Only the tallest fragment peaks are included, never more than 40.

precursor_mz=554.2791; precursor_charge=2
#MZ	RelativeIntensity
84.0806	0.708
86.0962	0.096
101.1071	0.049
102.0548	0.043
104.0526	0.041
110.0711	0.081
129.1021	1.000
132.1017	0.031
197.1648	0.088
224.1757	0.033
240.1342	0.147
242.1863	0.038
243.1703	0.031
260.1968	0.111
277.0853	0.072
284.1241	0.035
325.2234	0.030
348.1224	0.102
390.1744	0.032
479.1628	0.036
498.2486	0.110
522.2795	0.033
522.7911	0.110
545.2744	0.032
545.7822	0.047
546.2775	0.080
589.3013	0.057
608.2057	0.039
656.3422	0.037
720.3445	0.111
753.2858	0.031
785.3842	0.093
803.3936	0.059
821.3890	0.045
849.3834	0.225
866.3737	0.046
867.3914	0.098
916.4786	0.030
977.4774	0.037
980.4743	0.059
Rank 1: KLISEM(+15.99)HSF
Confidence: 90%
Alternatives: none found
PTMs: oxidation on M6
Elemental formula: C49H78N12O15S
Monoisotopic mass: 1106.5430 Da
Explained intensity: 30%
Backbone bonds with an ion: 3 of 8
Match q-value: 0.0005
From protein: Gamma-interferon-inducible protein 16 (IFI16, Q16666)
Position in protein: 377-385
Precursor neutral mass: 1106.544 Da
Stretches of unproven order: K1-L2, S4-M6, H7-F9
Peaks accounted for: Imm-K-NH3 (84.0806), Imm-L/I (86.0962), a1 (101.1071), Imm-E (102.0548), Imm-M (104.0526), Imm-H (110.0711), b2-H2O (224.1757), b2 (242.1863), y3 (390.1744), p-CH4SO(2+) (522.2795), p-H2O(2+) (545.2744), y6 (753.2858), y7 (866.3737)
Probably mixed in: KIM(+15.99)EAMEKL/2 at m/z 554.79, with y1 (132.1017), y2 (260.1968), b5 (589.3013), b6 (720.3445), b7 (849.3834), y7 (867.3914), b8 (977.4774), y8 (980.4743)

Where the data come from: organism=Homo sapiens. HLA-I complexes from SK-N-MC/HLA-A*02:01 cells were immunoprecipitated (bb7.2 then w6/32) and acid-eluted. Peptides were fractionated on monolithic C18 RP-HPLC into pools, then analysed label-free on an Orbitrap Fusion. Experimental condition: run type: fraction series; strain: SK-N-MC expressing HLA-A*02:01; material: cells; health: Ewing sarcoma; treatment: interferon gamma; dose: 100 IU/mL; time: 24 h; extract: HLA class I peptides (bb7.2 immunoprecipitation); fraction: 10. Data were acquired on peptides that had not been treated with a protease. MS/MS on Orbitrap Fusion, fragmentation by HCD.